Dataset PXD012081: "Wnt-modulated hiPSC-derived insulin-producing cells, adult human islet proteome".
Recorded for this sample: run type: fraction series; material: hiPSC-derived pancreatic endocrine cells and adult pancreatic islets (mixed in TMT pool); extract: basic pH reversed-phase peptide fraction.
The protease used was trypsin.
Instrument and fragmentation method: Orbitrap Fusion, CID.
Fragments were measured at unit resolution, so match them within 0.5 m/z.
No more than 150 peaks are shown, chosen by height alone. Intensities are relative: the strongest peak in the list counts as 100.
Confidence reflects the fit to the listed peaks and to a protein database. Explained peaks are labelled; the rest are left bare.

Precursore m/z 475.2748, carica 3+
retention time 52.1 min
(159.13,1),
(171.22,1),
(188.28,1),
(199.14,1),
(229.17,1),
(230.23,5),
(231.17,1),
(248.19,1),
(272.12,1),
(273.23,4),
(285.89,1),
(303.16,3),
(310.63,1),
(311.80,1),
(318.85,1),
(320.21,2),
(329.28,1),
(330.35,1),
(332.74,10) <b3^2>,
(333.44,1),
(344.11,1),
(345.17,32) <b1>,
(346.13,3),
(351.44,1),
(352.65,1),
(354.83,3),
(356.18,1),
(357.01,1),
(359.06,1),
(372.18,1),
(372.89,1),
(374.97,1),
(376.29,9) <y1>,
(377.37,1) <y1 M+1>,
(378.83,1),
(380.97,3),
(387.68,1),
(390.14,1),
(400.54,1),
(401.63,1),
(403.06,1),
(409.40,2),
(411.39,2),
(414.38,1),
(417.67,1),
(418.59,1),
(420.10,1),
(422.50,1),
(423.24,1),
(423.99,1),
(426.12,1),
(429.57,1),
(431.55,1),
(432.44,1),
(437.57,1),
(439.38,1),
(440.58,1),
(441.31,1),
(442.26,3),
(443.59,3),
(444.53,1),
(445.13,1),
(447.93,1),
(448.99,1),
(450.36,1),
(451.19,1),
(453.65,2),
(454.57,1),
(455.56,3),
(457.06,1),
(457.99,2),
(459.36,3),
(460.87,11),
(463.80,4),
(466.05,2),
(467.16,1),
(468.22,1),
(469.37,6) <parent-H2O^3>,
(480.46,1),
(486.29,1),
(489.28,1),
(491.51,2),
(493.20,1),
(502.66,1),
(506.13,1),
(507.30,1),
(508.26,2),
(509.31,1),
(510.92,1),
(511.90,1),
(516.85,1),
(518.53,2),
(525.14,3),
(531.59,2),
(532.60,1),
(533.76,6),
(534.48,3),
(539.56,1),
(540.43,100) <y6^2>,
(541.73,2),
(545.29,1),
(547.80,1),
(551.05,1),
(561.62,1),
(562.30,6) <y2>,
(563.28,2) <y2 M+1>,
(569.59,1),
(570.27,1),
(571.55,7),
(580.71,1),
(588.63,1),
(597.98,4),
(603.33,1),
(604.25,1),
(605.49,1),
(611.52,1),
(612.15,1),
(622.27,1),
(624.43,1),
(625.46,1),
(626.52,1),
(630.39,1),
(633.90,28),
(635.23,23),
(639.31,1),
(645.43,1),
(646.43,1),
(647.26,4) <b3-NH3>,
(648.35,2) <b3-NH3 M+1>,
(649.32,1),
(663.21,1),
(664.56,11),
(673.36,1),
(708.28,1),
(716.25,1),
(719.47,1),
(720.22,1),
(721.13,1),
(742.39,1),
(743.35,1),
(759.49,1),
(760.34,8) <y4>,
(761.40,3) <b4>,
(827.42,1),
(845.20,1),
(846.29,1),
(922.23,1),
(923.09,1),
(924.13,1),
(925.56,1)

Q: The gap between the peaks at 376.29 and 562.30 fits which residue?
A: Spacing 186.01 -> tryptophan (W), residue mass 186.08.

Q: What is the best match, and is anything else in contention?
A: [+229.1629]-DYRPTWK[+229.1629] (prob. 99%)